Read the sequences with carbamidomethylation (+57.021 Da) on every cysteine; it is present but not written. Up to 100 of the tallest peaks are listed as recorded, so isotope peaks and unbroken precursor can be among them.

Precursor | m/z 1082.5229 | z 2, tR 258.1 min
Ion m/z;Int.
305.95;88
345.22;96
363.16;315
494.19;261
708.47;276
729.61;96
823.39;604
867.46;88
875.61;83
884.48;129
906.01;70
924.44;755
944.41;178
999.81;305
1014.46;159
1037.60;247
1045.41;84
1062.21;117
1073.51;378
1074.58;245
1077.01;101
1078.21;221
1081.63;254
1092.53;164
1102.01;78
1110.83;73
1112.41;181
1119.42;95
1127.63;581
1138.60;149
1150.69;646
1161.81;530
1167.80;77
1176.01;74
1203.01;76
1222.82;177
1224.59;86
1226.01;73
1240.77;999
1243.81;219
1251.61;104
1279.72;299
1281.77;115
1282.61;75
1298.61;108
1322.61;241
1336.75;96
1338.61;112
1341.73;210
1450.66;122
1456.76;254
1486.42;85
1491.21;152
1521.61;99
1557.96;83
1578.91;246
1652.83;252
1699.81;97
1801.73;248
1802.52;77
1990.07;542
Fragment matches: {"363.16": "y3", "494.19": "y4", "708.47": "y6", "823.39": "y7", "924.44": "y8", "1037.60": "y9", "1150.69": "y10", "1279.72": "y11", "1336.75": "y12", "1578.91": "y14", "1014.46": "b11", "1127.63": "b12", "1240.77": "b13", "1341.73": "b14", "1456.76": "b15", "1557.96": "b16", "1990.07": "b20", "345.22": "y3-H2O", "867.46": "b10-H2O", "1652.83": "b17-H2O", "1073.51": "p-H2O++"}
Proposed sequence: GAGMLGVELGELITDTIMGMR (99%)
Modifications: none
Bonds covered: 12 of 20
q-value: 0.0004
Protein match: Metal dependent phosphohydrolase (dsmv_0100, S7TYL2)
Position in protein: 157-177
Species: Desulfococcus multivorans

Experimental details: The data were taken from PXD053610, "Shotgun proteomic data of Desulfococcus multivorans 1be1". The sample was sourced from Desulfococcus multivorans DSM 2059. Proteogenomic study of how Desulfobacteraceae sulfate-reducing bacteria achieve nutritional versatility. Desulfococcus multivorans 1be1 was grown on many single substrates (17 conditions), and whole-cell soluble proteomes from three biological replicates per substrate were profiled by shotgun LC-MS/MS to find substrate-specific and constitutive proteins. Sample conditions: strain: 1be1 (DSM 2059); material: cells; extract: whole-cell lysate, tryptic digest (soluble proteins, shotgun). The protease here was trypsin. Spectra were acquired on Bruker Daltonics amaZon series. Fragment tolerance: 0.5 m/z.